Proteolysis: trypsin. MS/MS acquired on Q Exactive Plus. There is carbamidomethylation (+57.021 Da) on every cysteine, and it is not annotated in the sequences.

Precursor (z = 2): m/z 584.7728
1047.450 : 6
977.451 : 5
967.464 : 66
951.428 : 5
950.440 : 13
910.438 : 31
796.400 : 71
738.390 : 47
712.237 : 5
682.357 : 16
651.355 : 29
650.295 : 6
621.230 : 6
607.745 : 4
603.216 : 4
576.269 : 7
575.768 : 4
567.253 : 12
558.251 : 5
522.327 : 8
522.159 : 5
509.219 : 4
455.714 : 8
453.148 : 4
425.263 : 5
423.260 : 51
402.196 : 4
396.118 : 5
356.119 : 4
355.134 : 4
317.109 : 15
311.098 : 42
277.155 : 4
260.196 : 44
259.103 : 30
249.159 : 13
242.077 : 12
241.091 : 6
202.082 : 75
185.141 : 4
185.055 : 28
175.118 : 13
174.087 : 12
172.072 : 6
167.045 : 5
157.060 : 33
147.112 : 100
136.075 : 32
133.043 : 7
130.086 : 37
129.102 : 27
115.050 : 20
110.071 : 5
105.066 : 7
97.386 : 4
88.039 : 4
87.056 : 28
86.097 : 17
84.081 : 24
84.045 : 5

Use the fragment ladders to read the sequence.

The precursor at m/z 584.7728 with charge 2+ has a neutral mass of 1167.531 Da.

y series from the C-terminal end, starting value H2O + H+ (19.018):
y1 147.112: +128.094 = K
y2 260.196: +113.084 = L/I
y3 423.260: +163.064 = Y
y4 522.327: +99.067 = V
y5 682.357: +160.030 = C(+57.02)
y 796.400: +114.043 = maybe N, or G + G
y 910.438: +114.038 = N
y 967.464: +57.026 = G
Delta (MH+ - last y): 201.07 = possibly N + S

b series, N-terminal end first, starting from the mass of a proton (1.007):
b2 202.082: +201.075 = possibly N + S
b3 259.103: +57.021 = G

Result: <201.075>GN<114.043>CVYLK, incomplete where a mass is shown. Any L could be I.

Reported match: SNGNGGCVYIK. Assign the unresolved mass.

SN weighs 201.075, for the gap of 201.075.
GG weighs 114.043, for the gap of 114.043.
Peptide mass: 1167.534 Da (calculated).

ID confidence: 99%
Fragment assignments: y1 +K at 147.112, y2 +I at 260.196, y3 +Y at 423.260, y4 +V at 522.327, y5 +C at 682.357, y7 +GG at 796.400, y8 +N at 910.438, y9 +G at 967.464, b2 +SN at 202.082, b3 +G at 259.103, y1-H2O at 129.102, y1-NH3 at 130.086, y9-NH3 at 950.440, b2-NH3 at 185.055, b3-H2O at 241.091, b3-NH3 at 242.077, b4-H2O at 355.134, b4-NH3 at 356.119, a2 at 174.087, p-H2O 2+ at 575.768, int(GG) at 115.050, int(NG) at 172.072, int(YI-CO) at 249.159, int(YI) at 277.155, Imm-K-NH3 at 84.081, Imm-L/I at 86.097, Imm-N at 87.056, Imm-C(cam) at 133.043, Imm-Y at 136.075